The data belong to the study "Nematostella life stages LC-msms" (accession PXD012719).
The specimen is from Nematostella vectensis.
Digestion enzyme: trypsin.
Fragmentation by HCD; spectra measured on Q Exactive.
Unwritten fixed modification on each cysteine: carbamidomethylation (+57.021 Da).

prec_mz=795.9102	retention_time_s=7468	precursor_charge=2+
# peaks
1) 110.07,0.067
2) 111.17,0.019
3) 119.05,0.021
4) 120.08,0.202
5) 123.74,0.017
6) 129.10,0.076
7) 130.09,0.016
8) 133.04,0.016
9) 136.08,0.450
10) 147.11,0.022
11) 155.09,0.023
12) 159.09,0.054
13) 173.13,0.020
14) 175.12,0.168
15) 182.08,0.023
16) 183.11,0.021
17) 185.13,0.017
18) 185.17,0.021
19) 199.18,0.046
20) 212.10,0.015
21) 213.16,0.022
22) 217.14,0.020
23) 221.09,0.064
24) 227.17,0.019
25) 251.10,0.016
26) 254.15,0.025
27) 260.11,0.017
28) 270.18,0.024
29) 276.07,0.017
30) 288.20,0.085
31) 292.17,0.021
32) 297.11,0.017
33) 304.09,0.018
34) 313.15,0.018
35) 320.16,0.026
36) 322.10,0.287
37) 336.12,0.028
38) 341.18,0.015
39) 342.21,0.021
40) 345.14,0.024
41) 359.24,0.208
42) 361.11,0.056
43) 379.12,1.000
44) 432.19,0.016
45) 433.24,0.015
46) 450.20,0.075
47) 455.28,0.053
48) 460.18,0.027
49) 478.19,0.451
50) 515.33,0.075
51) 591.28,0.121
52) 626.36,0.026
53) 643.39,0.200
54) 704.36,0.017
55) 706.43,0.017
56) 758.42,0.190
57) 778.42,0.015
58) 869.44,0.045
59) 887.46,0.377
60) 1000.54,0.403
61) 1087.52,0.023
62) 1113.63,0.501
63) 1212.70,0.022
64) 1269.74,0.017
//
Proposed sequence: [Carbamyl]-DYGVLLEDQGVALR
Match probability: 85%
Other candidates: nothing close
Protein match: thioredoxin-dependent peroxiredoxin (NEMVEDRAFT_v1g198315, A7RK73)
Location: 113-126
Species: Nematostella vectensis
Order not shown by the fragments: D1-Y2, G10-V11
Annotated peaks: 175.12 y1, 288.20 y2, 359.24 y3, 515.33 y5, 643.39 y6, 758.42 y7, 887.46 y8, 1000.54 y9, 1113.63 y10, 1212.70 y11, 322.10 b2, 379.12 b3, 478.19 b4, 591.28 b5, 704.36 b6, 626.36 y6-NH3, 869.44 y8-H2O, 304.09 b2-H2O, 361.11 b3-H2O, 460.18 b4-H2O, 450.20 a4, 185.13 internal AL, 185.17 internal VL-CO, 199.18 internal LL-CO, 213.16 internal VL, 221.09 internal YG, 227.17 internal LL, 270.18 internal GVL, 320.16 internal YGV, 455.28 internal VLLE, 136.08 immonium Y